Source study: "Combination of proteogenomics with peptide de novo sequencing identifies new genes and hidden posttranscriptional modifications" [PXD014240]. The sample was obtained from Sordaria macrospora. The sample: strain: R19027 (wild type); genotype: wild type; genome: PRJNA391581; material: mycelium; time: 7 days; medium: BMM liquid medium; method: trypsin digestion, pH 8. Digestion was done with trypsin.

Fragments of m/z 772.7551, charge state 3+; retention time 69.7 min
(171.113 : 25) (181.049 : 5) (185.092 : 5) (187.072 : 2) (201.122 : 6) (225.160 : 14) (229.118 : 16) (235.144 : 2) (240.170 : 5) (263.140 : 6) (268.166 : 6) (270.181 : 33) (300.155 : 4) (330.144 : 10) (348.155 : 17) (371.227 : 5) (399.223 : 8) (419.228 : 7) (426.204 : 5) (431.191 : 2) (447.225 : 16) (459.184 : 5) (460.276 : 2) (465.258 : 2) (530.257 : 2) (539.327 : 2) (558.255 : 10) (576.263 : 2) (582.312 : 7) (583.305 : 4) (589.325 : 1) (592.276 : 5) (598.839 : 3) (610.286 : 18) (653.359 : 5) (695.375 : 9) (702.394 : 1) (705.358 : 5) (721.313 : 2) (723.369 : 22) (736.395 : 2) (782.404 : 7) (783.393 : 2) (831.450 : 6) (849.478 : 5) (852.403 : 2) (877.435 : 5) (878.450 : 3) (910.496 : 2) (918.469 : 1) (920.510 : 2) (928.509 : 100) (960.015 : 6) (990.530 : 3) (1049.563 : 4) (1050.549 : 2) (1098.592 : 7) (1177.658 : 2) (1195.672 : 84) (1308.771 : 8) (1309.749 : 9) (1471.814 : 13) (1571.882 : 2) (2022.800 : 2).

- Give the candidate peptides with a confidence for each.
  1) GLVEPSYVYLPGIPGGKEIAEK | 99%

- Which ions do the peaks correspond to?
  b2 = 171.113 | int(PS) = 185.092 | int(VE-28) = 201.122 | int(VE) = 229.118 | int(YV-28) = 235.144 | int(YV) = 263.140 | int(LPG) = 268.166 | b3 = 270.181 | int(PSY-18) = 330.144 | int(PSY) = 348.155 | a4 = 371.227 | b4 = 399.223 | int(YVY) = 426.204 | int(PSYV) = 447.225 | y4 = 460.276 | b6 = 583.305 | y5 = 589.325 | int(PSYVY) = 610.286 | int(PSYVYL) = 723.369 | y8 = 831.450 | y9-18 = 910.496 | y9 = 928.509 | y12-18 = 1177.658 | y12 = 1195.672 | y14 = 1471.814

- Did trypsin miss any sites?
  The peptide has 1, after K17.